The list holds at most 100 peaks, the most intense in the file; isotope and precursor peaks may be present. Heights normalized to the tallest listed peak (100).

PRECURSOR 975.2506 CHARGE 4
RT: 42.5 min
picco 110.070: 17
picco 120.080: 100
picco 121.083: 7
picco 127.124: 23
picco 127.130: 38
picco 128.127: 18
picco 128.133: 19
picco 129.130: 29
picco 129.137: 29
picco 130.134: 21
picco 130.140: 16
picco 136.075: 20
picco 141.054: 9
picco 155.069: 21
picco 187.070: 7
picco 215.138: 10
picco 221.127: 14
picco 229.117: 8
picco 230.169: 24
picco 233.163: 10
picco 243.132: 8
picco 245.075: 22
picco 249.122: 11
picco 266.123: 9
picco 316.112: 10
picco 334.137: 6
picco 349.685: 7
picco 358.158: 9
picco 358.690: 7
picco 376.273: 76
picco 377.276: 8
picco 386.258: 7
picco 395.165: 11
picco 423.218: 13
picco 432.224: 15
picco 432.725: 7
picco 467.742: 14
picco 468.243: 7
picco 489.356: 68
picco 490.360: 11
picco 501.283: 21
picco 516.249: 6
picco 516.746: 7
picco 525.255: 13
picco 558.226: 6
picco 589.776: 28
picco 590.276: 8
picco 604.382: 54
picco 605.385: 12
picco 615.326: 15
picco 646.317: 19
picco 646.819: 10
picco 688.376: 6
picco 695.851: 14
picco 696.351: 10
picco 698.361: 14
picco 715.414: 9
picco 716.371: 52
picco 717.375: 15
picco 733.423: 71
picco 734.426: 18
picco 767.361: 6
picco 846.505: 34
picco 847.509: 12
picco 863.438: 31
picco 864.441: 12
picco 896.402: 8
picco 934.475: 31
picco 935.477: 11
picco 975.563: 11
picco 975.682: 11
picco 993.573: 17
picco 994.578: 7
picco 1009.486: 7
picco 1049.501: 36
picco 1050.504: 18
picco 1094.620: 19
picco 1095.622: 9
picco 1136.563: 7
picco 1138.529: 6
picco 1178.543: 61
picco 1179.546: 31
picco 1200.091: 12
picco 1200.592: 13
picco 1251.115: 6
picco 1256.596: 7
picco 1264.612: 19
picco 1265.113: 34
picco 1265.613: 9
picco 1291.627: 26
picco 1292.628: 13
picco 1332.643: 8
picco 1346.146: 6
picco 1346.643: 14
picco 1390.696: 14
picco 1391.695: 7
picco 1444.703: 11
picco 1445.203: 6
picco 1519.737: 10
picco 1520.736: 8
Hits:
- [TMT6plex]-GVDNTFADELVELSTALEHQEYITFLEDLK[TMT6plex], probability 99%
Modified residues: a TMT 6/10/11-plex tag on the N-terminus and a TMT 6/10/11-plex tag on K30; Theoretical neutral mass: 3896.9977 Da; Error: -6.3 ppm; Explained intensity: 83%; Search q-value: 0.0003; Observed mass: 3896.973 Da; Order not fixed by the main ion series: G1-V2, L13-Q20
Peaks accounted for:
110.07  H immonium
120.08  F immonium
121.08  F immonium 13C
127.12  reporter ion
127.13  reporter ion
128.13  reporter ion
128.13  reporter ion
129.13  reporter ion
129.14  reporter ion
130.13  reporter ion
130.14  reporter ion
136.08  Y immonium
187.07  internal AD
215.14  internal IT
221.13  internal TF-28
229.12  internal VE
230.17  cleaved tag
243.13  internal EL
245.08  internal DE
249.12  internal TF
266.12  internal HQ
316.11  internal ADE
334.14  internal FAD
358.16  internal DEL
376.27  y1
377.28  y1 13C
386.26  b2
395.17  internal EHQ
489.36  y2
490.36  y2 13C
501.28  b3
558.23  internal HQEY
604.38  y3
605.39  y3 13C
615.33  b4
688.38  a5
698.36  b5-18
715.41  y4-18
716.37  b5
717.38  b5 13C
733.42  y4
734.43  y4 13C
846.51  y5
847.51  y5 13C
863.44  b6
864.44  b6 13C
934.48  b7
935.48  b7 13C
993.57  y6
994.58  y6 13C
1049.50  b8
1050.50  b8 13C
1094.62  y7
1095.62  y7 13C
1178.54  b9
1179.55  b9 13C
1200.09  b20^2+
1200.59  b20^2+ 13C
1264.61  b21^2+
1265.11  b21^2+ 13C
1265.61  b21^2+ 13C2
1291.63  b10
1292.63  b10 13C
1346.15  b22^2+
1346.64  b22^2+ 13C
1390.70  b11
1391.70  b11 13C
1444.70  b24-17^2+
1445.20  b24-17^2+ 13C
1519.74  b12
1520.74  b12 13C

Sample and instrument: The proteins had been digested by trypsin. Fragmentation mode: HCD.